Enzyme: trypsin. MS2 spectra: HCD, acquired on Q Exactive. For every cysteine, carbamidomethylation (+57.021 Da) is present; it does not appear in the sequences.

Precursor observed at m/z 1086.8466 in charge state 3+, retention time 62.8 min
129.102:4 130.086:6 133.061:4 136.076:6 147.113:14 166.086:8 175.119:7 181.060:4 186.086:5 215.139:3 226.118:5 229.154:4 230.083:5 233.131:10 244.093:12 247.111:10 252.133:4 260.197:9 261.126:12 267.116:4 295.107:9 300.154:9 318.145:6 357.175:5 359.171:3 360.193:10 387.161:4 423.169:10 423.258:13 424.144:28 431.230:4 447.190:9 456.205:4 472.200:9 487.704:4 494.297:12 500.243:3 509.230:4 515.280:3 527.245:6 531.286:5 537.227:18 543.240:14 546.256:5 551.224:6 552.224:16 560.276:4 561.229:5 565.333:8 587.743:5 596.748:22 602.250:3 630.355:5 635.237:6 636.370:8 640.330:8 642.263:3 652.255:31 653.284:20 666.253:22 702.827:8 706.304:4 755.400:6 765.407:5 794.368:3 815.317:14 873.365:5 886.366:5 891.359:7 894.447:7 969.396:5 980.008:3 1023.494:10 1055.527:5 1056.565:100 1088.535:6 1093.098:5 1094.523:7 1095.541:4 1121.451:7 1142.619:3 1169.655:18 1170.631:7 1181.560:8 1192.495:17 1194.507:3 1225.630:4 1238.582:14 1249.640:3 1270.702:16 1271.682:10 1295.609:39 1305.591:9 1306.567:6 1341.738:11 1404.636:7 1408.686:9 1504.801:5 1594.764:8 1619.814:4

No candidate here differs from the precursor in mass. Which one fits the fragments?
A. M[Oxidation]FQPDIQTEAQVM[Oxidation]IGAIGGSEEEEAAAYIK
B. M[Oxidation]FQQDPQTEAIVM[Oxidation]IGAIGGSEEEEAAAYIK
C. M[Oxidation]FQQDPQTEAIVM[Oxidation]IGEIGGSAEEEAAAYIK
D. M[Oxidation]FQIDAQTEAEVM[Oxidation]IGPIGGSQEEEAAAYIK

The answer is M[Oxidation]FQQDPQTEAIVM[Oxidation]IGEIGGSAEEEAAAYIK, option C. Matched b and y ion counts: 15 for A, 19 for B, 24 for C and 14 for D.

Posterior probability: 0.99
Ions assigned: 1295.609: y13, 666.253: b5, 1192.495: b10, 1238.582: y12, 147.113: y1, 423.258: y3, 494.297: y4, 423.169: b3, 360.193: int(IVM[Oxidation]), 1023.494: y9, 447.190: int(M[Oxidation]IGE), 1305.591: b11, 260.197: y2, 295.107: b2, 300.154: int(IGE), 1408.686: y14, 636.370: y6, 1181.560: y11, 565.333: y5, 1594.764: y16, 640.330: int(PQTEAI), 1121.451: b9, 1404.636: b12, 1094.523: y10, 894.447: y8, 891.359: b7, 527.245: int(PQTEA), 551.224: b4, 318.145: int(M[Oxidation]IG), 136.076: imm. Y, 130.086: y1-NH3, 765.407: y7, 357.175: int(GEIG), 873.365: b7-H2O, 431.230: int(AIVM[Oxidation]), 267.116: a2, 129.102: y1-H2O, 456.205: int(PQTE), 359.171: b3-CH4SO, 602.250: b5-CH4SO